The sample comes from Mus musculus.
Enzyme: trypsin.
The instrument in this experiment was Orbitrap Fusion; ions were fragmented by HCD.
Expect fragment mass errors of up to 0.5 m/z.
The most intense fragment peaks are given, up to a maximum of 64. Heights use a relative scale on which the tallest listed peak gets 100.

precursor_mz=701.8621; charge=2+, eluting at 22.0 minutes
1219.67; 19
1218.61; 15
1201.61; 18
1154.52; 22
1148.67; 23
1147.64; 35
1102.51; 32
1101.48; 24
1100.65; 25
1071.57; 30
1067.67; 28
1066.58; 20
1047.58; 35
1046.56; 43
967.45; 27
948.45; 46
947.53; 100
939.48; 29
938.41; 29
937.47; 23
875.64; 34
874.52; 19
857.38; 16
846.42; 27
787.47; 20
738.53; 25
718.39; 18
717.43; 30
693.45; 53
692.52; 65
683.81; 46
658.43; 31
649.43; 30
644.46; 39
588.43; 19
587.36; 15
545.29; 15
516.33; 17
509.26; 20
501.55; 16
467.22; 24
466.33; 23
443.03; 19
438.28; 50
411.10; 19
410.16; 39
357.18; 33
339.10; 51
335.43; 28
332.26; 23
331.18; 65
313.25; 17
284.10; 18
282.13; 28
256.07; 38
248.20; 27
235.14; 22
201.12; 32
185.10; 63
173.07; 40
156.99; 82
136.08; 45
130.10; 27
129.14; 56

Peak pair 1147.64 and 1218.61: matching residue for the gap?
The peaks are 70.97 apart, matching alanine (A) with residue mass 71.04.

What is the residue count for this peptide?
13 residues in total.

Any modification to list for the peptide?
No reportable modification.

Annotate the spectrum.
947.53 y8; 156.99 a2; 692.52 p-H2O^2; 185.10 b2; 129.14 y1-H2O; 339.10 b4-H2O; 438.28 b5-H2O; 948.45 y8 13C; 1046.56 y9; 256.07 b3; 1047.58 y9 13C; 1147.64 y10; 357.18 b4; 658.43 y12^2; 717.43 y6; 846.42 y7; 1148.67 y10 13C; 1201.61 y11-NH3; 718.39 y6 13C; 516.33 y4; 1218.61 y11

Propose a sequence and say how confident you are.
SPATVTESNLQQK
Certainty: very high